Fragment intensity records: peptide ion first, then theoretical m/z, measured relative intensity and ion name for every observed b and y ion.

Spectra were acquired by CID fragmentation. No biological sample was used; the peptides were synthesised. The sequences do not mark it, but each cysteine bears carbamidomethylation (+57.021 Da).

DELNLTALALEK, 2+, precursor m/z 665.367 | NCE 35
1183.62 <16> = b(11);
1085.66 <8> = y(10);
1054.58 <24> = b(10);
972.57 <24> = y(9);
941.49 <2> = b(9);
644.40 <1> = y(6);
543.33 <100> = y(10)(2+);
486.79 <15> = y(9)(2+);
358.16 <3> = b(3);
276.16 <40> = y(2);
245.08 <4> = b(2)

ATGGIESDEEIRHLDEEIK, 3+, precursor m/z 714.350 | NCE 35
997.97 <6> = b(18)(2+);
989.41 <2> = b(10);
984.98 <100> = y(17)(2+);
956.47 <13> = y(16)(2+);
941.43 <23> = b(17)(2+);
927.96 <14> = y(15)(2+);
883.45 <2> = y(7);
876.91 <1> = b(16)(2+);
871.42 <65> = y(14)(2+);
812.38 <5> = b(15)(2+);
806.89 <22> = y(13)(2+);
763.38 <5> = y(12)(2+);
754.87 <2> = b(14)(2+);
746.39 <1> = y(6);
705.86 <19> = y(11)(2+);
698.33 <3> = b(13)(2+);
641.34 <1> = y(10)(2+);
633.31 <3> = y(5);
629.80 <4> = b(12)(2+);
616.29 <1> = b(7);
576.82 <4> = y(9)(2+);
529.26 <1> = b(6);
520.28 <3> = y(8)(2+);
518.28 <6> = y(4);
400.22 <3> = b(5);
389.24 <1> = y(3);
287.14 <2> = b(4);
260.20 <4> = y(2)

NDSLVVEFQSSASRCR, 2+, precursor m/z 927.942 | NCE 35
1680.76 <1> = b(15);
1520.73 <1> = b(14);
1326.62 <2> = y(11);
1227.55 <1> = y(10);
1119.53 <1> = b(10);
1098.51 <3> = y(9);
904.44 <3> = b(8);
870.92 <6> = y(15)(2+);
823.38 <2> = y(7);
813.41 <100> = y(14)(2+);
769.89 <3> = y(13)(2+);
757.37 <1> = b(7);
736.35 <1> = y(6);
713.35 <3> = y(12)(2+);
663.81 <5> = y(11)(2+);
549.76 <9> = y(9)(2+);
529.26 <3> = b(5);
335.15 <1> = y(2)

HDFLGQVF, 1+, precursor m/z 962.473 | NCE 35
797.39 <100> = b(7);
710.39 <7> = y(6);
698.33 <36> = b(6);
570.27 <4> = b(5);
513.25 <11> = b(4);
400.16 <4> = b(3)

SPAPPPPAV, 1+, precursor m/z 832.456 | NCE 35
715.38 <4> = b(8);
648.37 <22> = y(7);
577.33 <100> = y(6);
547.29 <1> = b(6);
480.28 <33> = y(5);
383.23 <20> = y(4);
286.18 <3> = y(3)

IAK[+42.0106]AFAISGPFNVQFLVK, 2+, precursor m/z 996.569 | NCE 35
1846.03 <4> = b(17);
1746.96 <4> = b(16);
1637.91 <4> = y(15);
1633.87 <4> = b(15);
1566.87 <8> = y(14);
1486.81 <6> = b(14);
1419.80 <16> = y(13);
1358.75 <8> = b(13);
1348.76 <24> = y(12);
1259.68 <3> = b(12);
1235.68 <100> = y(11);
1148.65 <87> = y(10);
1145.64 <3> = b(11);
1091.62 <43> = y(9);
940.03 <2> = y(17)(2+);
923.52 <7> = b(17)(2+);
904.51 <9> = y(16)(2+);
901.51 <16> = b(9);
873.98 <7> = b(16)(2+);
847.50 <7> = y(7);
844.49 <23> = b(8);
817.44 <10> = b(15)(2+);
783.94 <1> = y(14)(2+);
757.46 <43> = b(7);
743.91 <2> = b(14)(2+);
733.46 <7> = y(6);
710.40 <2> = y(13)(2+);
679.88 <2> = b(13)(2+);
674.88 <1> = y(12)(2+);
644.38 <31> = b(6);
634.39 <9> = y(5);
618.34 <1> = y(11)(2+);
574.83 <3> = y(10)(2+);
573.34 <11> = b(5);
546.32 <1> = y(9)(2+);
506.33 <8> = y(4);
426.27 <3> = b(4);
359.27 <3> = y(3);
355.23 <5> = b(3)

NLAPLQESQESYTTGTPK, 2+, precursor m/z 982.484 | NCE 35
1736.83 <1> = y(16);
1720.80 <2> = b(16);
1665.80 <23> = y(15);
1455.66 <5> = y(13);
1360.64 <1> = b(12);
1327.60 <9> = y(12);
1198.56 <11> = y(11);
1197.57 <1> = b(11);
1111.53 <4> = y(10);
1110.54 <2> = b(10);
925.46 <1> = y(17)(2+);
868.92 <37> = y(16)(2+);
854.43 <6> = y(8);
833.40 <100> = y(15)(2+);
767.39 <3> = y(7);
766.41 <2> = b(7);
728.33 <2> = y(13)(2+);
604.33 <3> = y(6);
503.28 <2> = y(5);
299.17 <2> = b(3)

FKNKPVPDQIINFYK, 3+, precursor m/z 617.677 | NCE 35
1137.59 <3> = y(9);
1040.54 <2> = y(8);
926.51 <4> = b(8);
925.51 <6> = y(7);
852.96 <7> = b(14)(2+);
811.48 <2> = b(7);
797.46 <8> = y(6);
788.43 <100> = y(13)(2+);
771.43 <4> = b(13)(2+);
731.41 <11> = y(12)(2+);
714.43 <13> = b(6);
697.89 <2> = b(12)(2+);
684.37 <16> = y(5);
667.36 <2> = y(11)(2+);
640.87 <3> = b(11)(2+);
584.33 <10> = b(10)(2+);
571.29 <5> = y(4);
569.30 <31> = y(9)(2+);
527.79 <7> = b(9)(2+);
518.31 <3> = b(4);
463.76 <12> = b(8)(2+);
457.24 <1> = y(3);
406.24 <2> = b(7)(2+);
390.21 <4> = b(3);
357.72 <3> = b(6)(2+);
310.18 <1> = y(2);
276.17 <15> = b(2);
259.66 <7> = b(4)(2+)

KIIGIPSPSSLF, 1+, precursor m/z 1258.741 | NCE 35
1130.65 <5> = y(11);
1093.66 <59> = b(11);
1017.56 <12> = y(10);
980.58 <10> = b(10);
904.48 <11> = y(9);
893.55 <5> = b(9);
847.46 <8> = y(8);
734.37 <100> = y(7);
709.46 <14> = b(7);
637.32 <2> = y(6);
622.43 <2> = b(6);
550.29 <31> = y(5);
525.38 <11> = b(5)